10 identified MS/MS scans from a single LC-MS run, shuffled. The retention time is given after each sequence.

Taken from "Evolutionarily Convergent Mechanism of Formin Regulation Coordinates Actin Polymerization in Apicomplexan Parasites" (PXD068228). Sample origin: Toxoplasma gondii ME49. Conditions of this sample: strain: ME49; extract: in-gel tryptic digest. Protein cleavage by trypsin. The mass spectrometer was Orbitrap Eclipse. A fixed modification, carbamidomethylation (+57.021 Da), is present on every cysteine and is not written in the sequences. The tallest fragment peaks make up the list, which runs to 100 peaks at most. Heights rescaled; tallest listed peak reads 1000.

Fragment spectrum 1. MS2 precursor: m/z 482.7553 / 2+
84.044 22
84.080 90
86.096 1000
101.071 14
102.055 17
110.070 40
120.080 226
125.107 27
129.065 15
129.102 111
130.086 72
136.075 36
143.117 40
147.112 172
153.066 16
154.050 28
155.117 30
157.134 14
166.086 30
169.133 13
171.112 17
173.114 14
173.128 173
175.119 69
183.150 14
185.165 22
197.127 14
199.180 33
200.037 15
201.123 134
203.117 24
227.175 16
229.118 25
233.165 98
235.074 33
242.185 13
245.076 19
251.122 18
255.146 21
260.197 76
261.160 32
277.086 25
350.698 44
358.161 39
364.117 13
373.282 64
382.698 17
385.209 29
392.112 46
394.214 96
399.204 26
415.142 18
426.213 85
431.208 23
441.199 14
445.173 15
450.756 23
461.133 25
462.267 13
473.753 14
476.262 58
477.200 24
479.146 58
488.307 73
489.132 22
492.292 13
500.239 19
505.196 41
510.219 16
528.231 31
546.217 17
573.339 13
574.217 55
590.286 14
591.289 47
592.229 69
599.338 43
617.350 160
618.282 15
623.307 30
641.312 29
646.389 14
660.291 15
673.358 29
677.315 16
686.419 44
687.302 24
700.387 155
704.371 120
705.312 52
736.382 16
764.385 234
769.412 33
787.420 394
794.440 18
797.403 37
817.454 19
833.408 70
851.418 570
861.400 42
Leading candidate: LSM(+15.99)EDLLK (confident, 99%)
Labelled peaks: 86.10 imm L/I, 851.42 y7, 787.42 y7-64, 764.39 y6, 173.13 a2, 147.11 y1, 617.35 y5, 700.39 y6-64, 201.12 b2, 129.10 y1-18, 394.21 y7-64(2+), 84.08 imm K-17, 426.21 y7(2+), 260.20 y2, 488.31 y4, 130.09 y1-17, 833.41 y7-18, 592.23 b5, 373.28 y3, 479.15 internal SM(+15.99)ED, 574.22 b5-18, 705.31 b6, 392.11 internal M(+15.99)ED, 350.70 y6-64(2+), 599.34 y5-18, 505.20 internal M(+15.99)EDL, 358.16 internal EDL, 235.07 internal SM(+15.99), 199.18 internal LL-28, 528.23 b5-64, 641.31 b6-64, 277.09 internal M(+15.99)E, 229.12 internal DL, 687.30 b6-18, 477.20 b4, 450.76 precursor-64(2+), 84.04 imm E-18, 245.08 internal ED, 382.70 y6(2+), 102.06 imm E, 677.32 a6, 227.18 internal LL, 473.75 precursor-18(2+), 364.12 internal SM(+15.99)E, 242.19 y2-18
tR = 79.6 min

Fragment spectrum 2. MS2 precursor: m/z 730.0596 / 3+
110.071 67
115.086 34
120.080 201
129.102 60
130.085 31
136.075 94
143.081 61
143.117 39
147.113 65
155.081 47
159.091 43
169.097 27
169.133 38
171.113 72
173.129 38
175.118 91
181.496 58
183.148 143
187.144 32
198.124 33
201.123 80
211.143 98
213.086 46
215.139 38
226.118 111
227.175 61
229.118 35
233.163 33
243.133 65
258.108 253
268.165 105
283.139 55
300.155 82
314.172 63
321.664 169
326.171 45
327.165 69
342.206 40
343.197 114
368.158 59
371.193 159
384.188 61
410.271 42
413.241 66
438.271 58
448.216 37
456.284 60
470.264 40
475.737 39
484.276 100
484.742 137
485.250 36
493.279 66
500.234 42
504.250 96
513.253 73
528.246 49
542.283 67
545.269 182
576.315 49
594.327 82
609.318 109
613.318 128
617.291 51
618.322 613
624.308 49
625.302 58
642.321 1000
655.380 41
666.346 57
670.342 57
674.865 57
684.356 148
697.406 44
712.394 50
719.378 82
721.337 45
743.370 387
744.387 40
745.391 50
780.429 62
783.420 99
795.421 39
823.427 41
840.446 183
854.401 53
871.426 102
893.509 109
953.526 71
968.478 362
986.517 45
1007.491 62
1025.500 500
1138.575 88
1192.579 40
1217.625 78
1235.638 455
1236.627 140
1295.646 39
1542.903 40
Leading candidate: AADLLEAVGLPLGPQTPPGSER (confident, 99%)
Labelled peaks: 642.32 y6, 618.32 y12(2+), 1025.50 y10, 1235.64 y12, 743.37 y7, 968.48 y9, 258.11 b3, 840.45 b9, 545.27 y5, 321.66 y6(2+), 371.19 b4, 684.36 b7, 183.15 internal LP-28, 484.74 y9(2+), 613.32 b6, 343.20 a4, 226.12 internal PQ, 609.32 y12-18(2+), 268.17 internal GLP, 871.43 y8, 484.28 b5, 783.42 b8, 211.14 internal LP, 504.25 y10-18(2+), 175.12 y1, 1138.58 y11, 300.16 internal ADL, 594.33 internal PLGPQT, 201.12 internal DL-28, 1217.63 y12-18, 513.25 y10(2+), 171.11 internal AV, 953.53 b10, 327.17 internal PQT, 413.24 internal ADLL, 493.28 internal PLGPQ, 243.13 internal LE, 314.17 internal LEA, 1007.49 y10-18, 227.18 internal LL, 143.08 b2, 384.19 internal GPQT, 456.28 a5, 674.87 y13(2+), 666.35 b7-18, 283.14 internal GPQ, 854.40 y8-17, 624.31 y6-18, 528.25 y5-17, 155.08 internal GP, 143.12 internal AV-28, 475.74 y9-18(2+), 215.14 internal LE-28, 448.22 y4, 229.12 internal DL, 115.09 a2, 198.12 internal PQ-28
tR = 99.4 min

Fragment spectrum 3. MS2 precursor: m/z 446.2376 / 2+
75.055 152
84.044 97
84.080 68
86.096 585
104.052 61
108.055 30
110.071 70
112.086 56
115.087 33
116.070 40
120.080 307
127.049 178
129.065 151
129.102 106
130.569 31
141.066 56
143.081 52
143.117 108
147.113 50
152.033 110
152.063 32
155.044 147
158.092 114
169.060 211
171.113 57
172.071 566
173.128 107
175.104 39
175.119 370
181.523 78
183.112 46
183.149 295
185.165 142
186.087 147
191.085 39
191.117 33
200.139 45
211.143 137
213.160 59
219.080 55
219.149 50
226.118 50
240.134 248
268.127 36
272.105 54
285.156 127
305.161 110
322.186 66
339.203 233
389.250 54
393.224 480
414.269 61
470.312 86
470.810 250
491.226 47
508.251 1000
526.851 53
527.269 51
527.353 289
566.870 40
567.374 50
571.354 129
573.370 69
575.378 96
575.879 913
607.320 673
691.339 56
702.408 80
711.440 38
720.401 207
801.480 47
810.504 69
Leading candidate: GNLVDAFR (confident, 99%)
Labelled peaks: 508.25 y4, 607.32 y5, 86.10 imm L/I, 172.07 b2, 393.22 y3, 175.12 y1, 120.08 imm F, 720.40 y6, 155.04 b2-17, 185.17 internal LV-28, 285.16 b3, 158.09 y1-17, 305.16 y2-17, 322.19 y2, 213.16 internal LV, 112.09 imm R-17, 491.23 y4-17, 268.13 b3-17
tR = 53.3 min

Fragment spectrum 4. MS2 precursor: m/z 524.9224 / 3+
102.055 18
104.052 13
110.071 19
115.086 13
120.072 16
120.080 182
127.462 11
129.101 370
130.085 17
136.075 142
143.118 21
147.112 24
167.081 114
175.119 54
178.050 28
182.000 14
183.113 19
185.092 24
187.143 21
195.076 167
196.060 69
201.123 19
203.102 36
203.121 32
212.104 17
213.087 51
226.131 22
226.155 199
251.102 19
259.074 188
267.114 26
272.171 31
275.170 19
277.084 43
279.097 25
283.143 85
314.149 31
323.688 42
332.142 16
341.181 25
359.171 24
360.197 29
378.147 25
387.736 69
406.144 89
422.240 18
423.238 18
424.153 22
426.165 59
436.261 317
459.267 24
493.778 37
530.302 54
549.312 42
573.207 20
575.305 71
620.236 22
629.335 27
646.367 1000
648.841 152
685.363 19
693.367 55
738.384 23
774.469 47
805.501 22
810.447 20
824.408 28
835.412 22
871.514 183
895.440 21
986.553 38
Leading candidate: EM(+15.99)FYDPKPNFLR (confident, 99%)
Labelled peaks: 646.37 y5, 436.26 y7(2+), 226.16 internal PK, 259.07 b2-18, 871.51 y7, 120.08 imm F, 648.84 y10(2+), 136.08 imm Y, 406.14 b3-18, 575.31 y9(2+), 387.74 y6(2+), 426.17 internal FYD, 175.12 y1, 213.09 b2-64, 774.47 y6, 277.08 b2, 323.69 y5(2+), 549.31 y4, 986.55 y8, 493.78 y8(2+), 629.34 y5-17, 279.10 internal YD, 341.18 internal DPK, 359.17 internal PNF, 424.15 b3, 251.10 internal YD-28, 102.06 a1, 212.10 internal PN, 104.05 imm M
tR = 63.1 min

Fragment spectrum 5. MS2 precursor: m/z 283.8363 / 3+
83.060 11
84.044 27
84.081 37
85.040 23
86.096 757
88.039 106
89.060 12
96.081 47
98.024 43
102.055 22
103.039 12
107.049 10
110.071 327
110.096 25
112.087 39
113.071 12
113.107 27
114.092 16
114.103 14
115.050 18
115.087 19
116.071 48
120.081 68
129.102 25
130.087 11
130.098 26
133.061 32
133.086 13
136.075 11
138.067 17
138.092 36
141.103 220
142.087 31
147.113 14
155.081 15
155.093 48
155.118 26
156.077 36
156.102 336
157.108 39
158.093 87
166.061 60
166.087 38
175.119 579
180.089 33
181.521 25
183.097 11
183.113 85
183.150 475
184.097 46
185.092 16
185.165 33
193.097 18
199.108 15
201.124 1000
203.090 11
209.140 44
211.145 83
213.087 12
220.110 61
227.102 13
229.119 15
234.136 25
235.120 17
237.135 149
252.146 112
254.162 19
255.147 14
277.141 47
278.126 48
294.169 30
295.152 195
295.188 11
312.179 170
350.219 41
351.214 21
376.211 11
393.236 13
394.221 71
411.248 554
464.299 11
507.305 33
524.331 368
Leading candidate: DIPIVHR (confident, 99%)
Labelled peaks: 201.12 a2, 86.10 imm L/I, 175.12 y1, 411.25 y3, 183.15 internal IP-28, 524.33 y4, 110.07 imm H, 295.15 y2-17, 312.18 y2, 237.14 internal VH, 88.04 a1, 158.09 y1-17, 211.15 internal IP, 394.22 y3-17, 209.14 internal VH-28, 350.22 internal IVH, 157.11 y1-18, 112.09 imm R-17, 507.31 y4-17, 294.17 y2-18, 229.12 b2, 393.24 y3-18
tR = 29.2 min

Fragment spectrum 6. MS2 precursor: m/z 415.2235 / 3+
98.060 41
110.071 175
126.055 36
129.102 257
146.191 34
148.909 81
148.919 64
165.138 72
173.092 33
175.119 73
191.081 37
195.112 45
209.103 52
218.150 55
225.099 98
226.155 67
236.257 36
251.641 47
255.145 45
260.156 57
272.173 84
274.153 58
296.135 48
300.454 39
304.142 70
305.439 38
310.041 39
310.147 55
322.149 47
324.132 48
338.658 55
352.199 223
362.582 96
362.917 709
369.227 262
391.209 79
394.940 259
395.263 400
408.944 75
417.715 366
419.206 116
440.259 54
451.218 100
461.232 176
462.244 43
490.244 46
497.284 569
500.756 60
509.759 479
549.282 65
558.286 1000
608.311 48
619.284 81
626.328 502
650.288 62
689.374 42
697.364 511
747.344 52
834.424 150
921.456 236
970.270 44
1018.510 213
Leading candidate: KPPSHAEGAPPR (confident, 99%)
Labelled peaks: 558.29 y11(2+), 497.28 y5, 697.36 y7, 626.33 y6, 509.76 y10(2+), 417.72 y8(2+), 369.23 y3, 921.46 y9, 352.20 y3-17, 1018.51 y10, 461.23 y9(2+), 110.07 imm H, 834.42 y8, 419.21 internal PPSH, 225.10 internal SH, 272.17 y2, 619.28 internal PPSHAE, 175.12 y1, 304.14 internal PSH-18, 226.16 b2, 549.28 y11-18(2+), 500.76 y10-18(2+), 274.15 b5(2+), 440.26 y4, 209.10 internal HA, 296.14 internal SHA, 608.31 y6-18, 322.15 internal PSH, 490.24 internal PPSHA, 195.11 internal PP, 255.15 y2-17
tR = 10.9 min

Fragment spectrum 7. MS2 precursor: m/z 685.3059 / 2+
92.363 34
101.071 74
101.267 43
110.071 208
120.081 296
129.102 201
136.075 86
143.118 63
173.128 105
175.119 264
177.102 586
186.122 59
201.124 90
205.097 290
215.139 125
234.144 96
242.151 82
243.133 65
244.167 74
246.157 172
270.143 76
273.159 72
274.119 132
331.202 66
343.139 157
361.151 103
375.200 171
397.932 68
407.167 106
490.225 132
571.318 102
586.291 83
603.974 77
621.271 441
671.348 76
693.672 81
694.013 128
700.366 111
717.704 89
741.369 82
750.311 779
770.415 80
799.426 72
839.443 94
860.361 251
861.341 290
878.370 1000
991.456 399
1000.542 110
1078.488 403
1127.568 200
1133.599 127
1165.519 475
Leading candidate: GFSSLQEMDEAR (confident, 99%)
Labelled peaks: 878.37 y7, 750.31 y6, 177.10 a2, 1165.52 y10, 621.27 y5, 1078.49 y9, 991.46 y8, 120.08 imm F, 861.34 y7-17, 205.10 b2, 175.12 y1, 860.36 y7-18, 246.16 y2, 375.20 y3, 490.23 y4, 274.12 b3-18, 173.13 internal SL-28, 361.15 b4-18, 201.12 internal SL, 242.15 internal LQ, 101.07 imm Q
tR = 52.6 min

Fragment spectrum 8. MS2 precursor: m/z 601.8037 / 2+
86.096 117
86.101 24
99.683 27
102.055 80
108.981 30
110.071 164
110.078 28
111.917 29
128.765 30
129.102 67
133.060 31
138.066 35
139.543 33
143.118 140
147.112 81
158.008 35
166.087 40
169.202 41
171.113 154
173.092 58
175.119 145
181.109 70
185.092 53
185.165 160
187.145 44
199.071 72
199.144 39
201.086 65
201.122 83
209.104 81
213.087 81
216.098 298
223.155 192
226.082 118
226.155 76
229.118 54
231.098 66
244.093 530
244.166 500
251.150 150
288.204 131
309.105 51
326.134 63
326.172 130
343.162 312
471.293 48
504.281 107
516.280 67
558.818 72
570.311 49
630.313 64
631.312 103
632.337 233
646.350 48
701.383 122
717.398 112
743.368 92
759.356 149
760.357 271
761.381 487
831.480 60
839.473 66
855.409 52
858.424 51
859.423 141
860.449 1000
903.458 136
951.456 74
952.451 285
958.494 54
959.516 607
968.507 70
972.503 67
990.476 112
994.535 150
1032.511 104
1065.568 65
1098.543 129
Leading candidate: NEVVEQSELR (confident, 99%)
Labelled peaks: 860.45 y7, 959.52 y8, 244.09 b2, 761.38 y6, 343.16 b3, 216.10 a2, 632.34 y5, 175.12 y1, 288.20 y2, 226.08 b2-18, 86.10 imm L/I, 504.28 y4, 743.37 y6-18, 201.12 internal EV-28, 102.06 imm E, 326.13 b3-17, 229.12 internal EV, 199.14 internal VV
Probable co-eluting peptide: VAEGEVM(+15.99)GAVPK (2+), giving 147.11 y1, 171.11 b2, 244.17 y2, 471.29 y5, 717.40 y7, 903.46 y9, 1032.51 y10
tR = 27.1 min

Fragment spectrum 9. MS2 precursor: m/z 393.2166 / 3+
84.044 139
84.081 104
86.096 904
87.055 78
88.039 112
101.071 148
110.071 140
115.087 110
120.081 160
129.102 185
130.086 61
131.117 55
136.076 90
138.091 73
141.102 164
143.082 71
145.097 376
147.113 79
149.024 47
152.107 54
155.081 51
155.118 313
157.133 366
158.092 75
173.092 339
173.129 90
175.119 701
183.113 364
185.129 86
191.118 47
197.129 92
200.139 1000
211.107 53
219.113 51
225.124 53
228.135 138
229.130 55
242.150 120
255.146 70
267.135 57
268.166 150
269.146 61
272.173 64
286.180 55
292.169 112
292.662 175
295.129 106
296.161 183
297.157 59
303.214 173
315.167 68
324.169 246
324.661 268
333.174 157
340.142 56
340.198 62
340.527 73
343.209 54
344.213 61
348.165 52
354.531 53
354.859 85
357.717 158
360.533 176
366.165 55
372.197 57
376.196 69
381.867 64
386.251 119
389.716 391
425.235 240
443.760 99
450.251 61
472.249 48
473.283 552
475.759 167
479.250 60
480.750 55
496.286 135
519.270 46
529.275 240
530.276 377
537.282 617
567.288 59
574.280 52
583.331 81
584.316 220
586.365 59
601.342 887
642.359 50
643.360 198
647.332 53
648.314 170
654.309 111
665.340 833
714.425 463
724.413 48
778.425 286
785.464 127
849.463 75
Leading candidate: NLTAIQSM(+15.99)KR (confident, 99%)
Labelled peaks: 200.14 a2, 86.10 imm L/I, 601.34 y5-64, 665.34 y5, 175.12 y1, 537.28 y4, 473.28 y4-64, 714.43 y6-64, 389.72 y6(2+), 145.10 internal TA-28, 157.13 internal AI-28, 173.09 internal TA, 778.43 y6, 324.66 y5-17(2+), 324.17 y5-18(2+), 425.24 y7(2+), 303.21 y2, 648.31 y5-17, 475.76 y8(2+), 357.72 y6-64(2+), 333.17 y5(2+), 101.07 imm Q, 84.04 imm Q-17, 228.14 b2, 785.46 y7-64, 242.15 internal IQ, 386.25 y3-64, 84.08 imm K-17, 443.76 y8-64(2+), 185.13 internal AI, 87.06 a1, 158.09 y1-17, 849.46 y7, 450.25 y3, 269.15 y4(2+), 211.11 b2-17, 647.33 y5-18, 155.08 internal TA-18, 519.27 y4-18
Probable co-eluting peptide: AALGEAPR (2+), giving 143.08 b2, 272.17 y2, 343.21 y3, 472.25 y4, 529.28 y5, 642.36 y6
tR = 15.4 min

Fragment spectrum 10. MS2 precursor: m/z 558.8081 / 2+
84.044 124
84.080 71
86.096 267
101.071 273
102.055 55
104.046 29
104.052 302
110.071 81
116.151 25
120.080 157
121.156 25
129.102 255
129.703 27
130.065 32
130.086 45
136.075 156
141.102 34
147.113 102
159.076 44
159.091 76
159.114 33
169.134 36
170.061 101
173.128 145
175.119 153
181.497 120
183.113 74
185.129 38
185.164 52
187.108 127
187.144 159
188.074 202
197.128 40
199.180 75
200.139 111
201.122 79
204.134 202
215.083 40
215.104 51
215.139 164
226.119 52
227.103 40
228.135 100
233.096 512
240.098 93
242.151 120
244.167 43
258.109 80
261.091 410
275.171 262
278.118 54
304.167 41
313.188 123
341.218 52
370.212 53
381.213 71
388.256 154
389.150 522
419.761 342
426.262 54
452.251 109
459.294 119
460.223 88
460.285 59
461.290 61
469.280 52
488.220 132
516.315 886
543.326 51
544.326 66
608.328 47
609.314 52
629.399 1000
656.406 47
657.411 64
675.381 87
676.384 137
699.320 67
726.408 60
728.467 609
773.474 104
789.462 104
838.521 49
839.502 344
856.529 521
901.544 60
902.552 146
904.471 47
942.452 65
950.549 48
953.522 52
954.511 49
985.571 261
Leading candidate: MEQVLGALAGK (confident, 99%)
Labelled peaks: 629.40 y7, 516.32 y6, 728.47 y8, 389.15 b3, 856.53 y9, 233.10 a2, 261.09 b2, 839.50 y9-17, 104.05 imm M, 101.07 imm Q, 86.10 imm L/I, 275.17 y3, 985.57 y10, 129.10 y1-18, 204.13 y2, 388.26 y4, 488.22 b4, 187.11 y2-17, 84.04 imm E-18, 313.19 internal GALA, 242.15 internal LGA, 459.29 y5, 200.14 internal QV-28, 147.11 y1, 228.14 internal QV, 240.10 internal EQ-18, 460.22 a4, 258.11 internal EQ, 84.08 imm K-17, 102.06 imm E, 341.22 internal QVL, 130.09 y1-17, 185.13 internal AL
tR = 59.4 min